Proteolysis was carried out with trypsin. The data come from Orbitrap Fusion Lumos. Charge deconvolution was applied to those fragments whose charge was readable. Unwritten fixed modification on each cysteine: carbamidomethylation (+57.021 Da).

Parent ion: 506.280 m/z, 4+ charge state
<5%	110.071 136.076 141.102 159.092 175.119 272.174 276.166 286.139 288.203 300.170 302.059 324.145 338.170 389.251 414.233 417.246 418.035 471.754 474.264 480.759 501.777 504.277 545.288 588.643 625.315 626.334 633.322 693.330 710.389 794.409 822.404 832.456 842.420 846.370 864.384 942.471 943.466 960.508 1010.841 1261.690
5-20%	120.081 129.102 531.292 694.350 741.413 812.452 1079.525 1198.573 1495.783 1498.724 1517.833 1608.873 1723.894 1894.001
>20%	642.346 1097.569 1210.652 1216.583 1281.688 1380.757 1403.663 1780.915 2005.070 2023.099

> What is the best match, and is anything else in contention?
KLGDLDVALHQAKEDLTR
Confidence in the match: almost certain, 99%

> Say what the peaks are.
ion	m/z
y1	175.12
y2	276.17
y3	389.25
y4	504.28
y5	633.32
y7	832.46
y8	960.51
y8 2+	480.76
y9	1097.57
y10	1210.65
y11	1281.69
y12	1380.76
y13	1495.78
y14	1608.87
y15	1723.89
y16	1780.92
y17	1894.00
b4	414.23
b6	642.35
b7	741.41
b8	812.45
b12	1261.69
b15 3+	545.29
y8-H2O 2+	471.75
b3-H2O 2+	141.10
b6-NH3	625.32
p-H2O 4+	501.78
internal LGD	286.14
imm H	110.07

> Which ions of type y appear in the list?
y1, y2, y3, y4, y5, y7, y8, y9, y10, y11, y12, y13, y14, y15, y16 and y17.

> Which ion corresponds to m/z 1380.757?
m/z 1380.757 represents y12, namely the last 12 residues (VALHQAKEDLTR), charge 1+.